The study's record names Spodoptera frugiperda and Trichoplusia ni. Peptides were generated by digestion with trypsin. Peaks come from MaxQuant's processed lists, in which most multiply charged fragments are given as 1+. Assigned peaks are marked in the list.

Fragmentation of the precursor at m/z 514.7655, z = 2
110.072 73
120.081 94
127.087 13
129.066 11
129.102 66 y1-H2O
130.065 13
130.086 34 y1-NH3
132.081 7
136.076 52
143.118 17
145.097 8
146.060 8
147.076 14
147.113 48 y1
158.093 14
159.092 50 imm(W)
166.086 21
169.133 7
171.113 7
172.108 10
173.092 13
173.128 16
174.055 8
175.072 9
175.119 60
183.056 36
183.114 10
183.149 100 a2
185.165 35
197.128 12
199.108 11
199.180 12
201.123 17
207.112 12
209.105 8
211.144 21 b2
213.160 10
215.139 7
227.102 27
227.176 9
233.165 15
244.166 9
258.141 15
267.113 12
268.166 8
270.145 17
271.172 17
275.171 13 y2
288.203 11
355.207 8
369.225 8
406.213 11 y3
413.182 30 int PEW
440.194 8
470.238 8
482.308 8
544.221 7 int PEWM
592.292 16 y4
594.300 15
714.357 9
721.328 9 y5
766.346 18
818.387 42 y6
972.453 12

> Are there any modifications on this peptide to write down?
The answer is no.

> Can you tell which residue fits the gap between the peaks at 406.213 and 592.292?
The spacing of 186.079 matches tryptophan (W), whose residue mass is 186.079.

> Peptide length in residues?
The peptide has 8 residues.

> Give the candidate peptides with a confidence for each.
1. PLPEWMQK | 99%

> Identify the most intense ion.
What appears at m/z 183.149 is a2, namely the first 2 residues (PL), charge 1+, minus CO.